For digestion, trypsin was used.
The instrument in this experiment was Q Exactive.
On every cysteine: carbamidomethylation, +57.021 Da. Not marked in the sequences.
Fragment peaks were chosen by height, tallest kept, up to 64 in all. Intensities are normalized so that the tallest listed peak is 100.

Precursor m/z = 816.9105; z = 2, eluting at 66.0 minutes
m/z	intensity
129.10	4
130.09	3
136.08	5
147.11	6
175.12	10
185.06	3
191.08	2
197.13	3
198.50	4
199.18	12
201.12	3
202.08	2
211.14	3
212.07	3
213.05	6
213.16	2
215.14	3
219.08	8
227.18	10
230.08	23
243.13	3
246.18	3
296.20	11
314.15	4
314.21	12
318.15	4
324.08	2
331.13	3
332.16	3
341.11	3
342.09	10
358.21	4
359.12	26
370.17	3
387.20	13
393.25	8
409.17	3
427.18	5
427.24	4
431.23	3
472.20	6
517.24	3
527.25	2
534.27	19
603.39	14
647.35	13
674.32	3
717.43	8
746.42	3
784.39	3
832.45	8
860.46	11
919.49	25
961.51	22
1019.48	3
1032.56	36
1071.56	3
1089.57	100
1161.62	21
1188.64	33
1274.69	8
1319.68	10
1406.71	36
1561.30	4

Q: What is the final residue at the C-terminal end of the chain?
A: Lysine, written K.

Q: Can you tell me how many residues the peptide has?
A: 14 residues in total.

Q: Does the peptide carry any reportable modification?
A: The answer is no.

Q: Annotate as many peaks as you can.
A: y1-H2O at 129.10; y1-NH3 at 130.09; y1 at 147.11; a2 at 202.08; b2-H2O at 212.07; b2-NH3 at 213.05; b2 at 230.08; y2 at 246.18; a3 at 331.13; b3-H2O at 341.11; b3-NH3 at 342.09; int(PLF) at 358.21; b3 at 359.12; y3 at 393.25; b4 at 472.20; y5 at 603.39; y6 at 717.43; y7 at 832.45; y8 at 919.49; y9 at 1032.56; y10 at 1161.62; y11 at 1274.69

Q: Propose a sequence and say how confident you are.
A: {"DNELELSDNPLFVK": "99%"}
Probable co-eluting peptide: ILSMVGATNVIFPDR (2+, m/z 816.94): y1 at 175.12; b2 at 227.18; b3 at 314.21; y3 at 387.20; y4 at 534.27; y5 at 647.35; y6 at 746.42; y7 at 860.46; y8 at 961.51; y10 at 1089.57; y11 at 1188.64; y12 at 1319.68; y13 at 1406.71